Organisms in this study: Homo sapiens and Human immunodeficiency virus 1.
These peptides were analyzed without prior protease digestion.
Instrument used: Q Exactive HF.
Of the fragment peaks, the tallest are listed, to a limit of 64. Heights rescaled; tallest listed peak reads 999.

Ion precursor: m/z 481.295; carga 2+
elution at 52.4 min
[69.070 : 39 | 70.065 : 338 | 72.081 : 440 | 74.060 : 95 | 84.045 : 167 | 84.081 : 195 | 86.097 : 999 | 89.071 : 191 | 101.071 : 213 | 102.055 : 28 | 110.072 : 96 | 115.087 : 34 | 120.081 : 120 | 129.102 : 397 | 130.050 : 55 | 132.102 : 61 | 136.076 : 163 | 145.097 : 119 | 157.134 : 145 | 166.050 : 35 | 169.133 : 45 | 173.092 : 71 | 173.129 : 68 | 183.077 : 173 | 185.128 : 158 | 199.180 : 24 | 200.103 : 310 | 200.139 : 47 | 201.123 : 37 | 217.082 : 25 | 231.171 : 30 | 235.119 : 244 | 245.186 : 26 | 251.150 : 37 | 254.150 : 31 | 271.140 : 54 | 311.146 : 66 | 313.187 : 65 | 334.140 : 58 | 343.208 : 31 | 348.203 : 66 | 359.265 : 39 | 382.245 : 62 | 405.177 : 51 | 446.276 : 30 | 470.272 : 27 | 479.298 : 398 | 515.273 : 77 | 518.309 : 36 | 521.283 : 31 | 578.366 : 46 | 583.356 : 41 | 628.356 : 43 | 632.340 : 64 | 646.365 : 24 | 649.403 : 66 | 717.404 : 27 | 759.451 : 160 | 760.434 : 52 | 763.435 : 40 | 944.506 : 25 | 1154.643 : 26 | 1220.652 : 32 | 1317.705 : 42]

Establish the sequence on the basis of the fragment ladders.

The precursor ion at m/z 481.295 carries charge 2+, so its neutral mass is 960.575 Da.

y-ion ladder, read starting at the C-terminus, from H2O plus a proton (19.018):
y1 132.102: +113.084 = L/I
y2 245.186: +113.084 = L/I
y3 382.245: +137.059 = H
y4 479.298: +97.053 = P
y5 578.366: +99.068 = V
y6 649.403: +71.037 = A
From the last y ion to the whole peptide (MH+): 312.18 = residues not identified by this step

b ladder from the N-terminus, baseline proton = 1.007:
b2 185.128: +184.121 = a gap that could be A + L/I
b3 313.187: +128.059 = Q
b 717.404: +404.217 = residues not identified by this step
Mass difference, last b ion to MH+ minus H2O: 226.17 = possibly L/I + L/I

These steps get as far as <gap 184.121>QAVPHLL, leaving the gaps open. L is written for L/I.

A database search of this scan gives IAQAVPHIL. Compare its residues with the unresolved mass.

IA accounts for the 184.121 gap (calc. 184.121).
Peptide mass: 960.576 Da (calculated).

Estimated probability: 99%
Assignments: 70.065 is immonium P; 72.081 is immonium V; 84.045 is immonium Q-NH3; 86.097 is immonium L/I; 101.071 is immonium Q; 110.072 is immonium H; 132.102 is y1; 157.134 is a2; 185.128 is b2; 200.103 is AQ internal; 235.119 is PH internal; 245.186 is y2; 251.150 is HI internal; 271.140 is AQA internal; 313.187 is b3; 348.203 is PHI internal; 382.245 is y3; 479.298 is y4; 578.366 is y5; 649.403 is y6; 717.404 is b7; 760.434 is y7-NH3